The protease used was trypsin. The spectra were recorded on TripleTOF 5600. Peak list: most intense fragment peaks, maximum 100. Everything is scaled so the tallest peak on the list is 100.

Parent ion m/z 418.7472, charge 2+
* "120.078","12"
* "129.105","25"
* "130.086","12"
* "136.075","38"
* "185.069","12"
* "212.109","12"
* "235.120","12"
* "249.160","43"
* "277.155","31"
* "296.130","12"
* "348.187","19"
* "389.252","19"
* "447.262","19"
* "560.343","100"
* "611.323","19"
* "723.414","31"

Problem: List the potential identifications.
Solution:
1) LYIVSNK (99%)

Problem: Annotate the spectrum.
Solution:
- 129.105: y1-H2O
- 130.086: y1-NH3
- 136.075: immonium Y
- 249.160: a2
- 277.155: b2
- 348.187: y3
- 447.262: y4
- 560.343: y5
- 723.414: y6

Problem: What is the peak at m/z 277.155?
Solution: Identity of m/z 277.155: b2 - the first 2 residues (LY), charge 1+.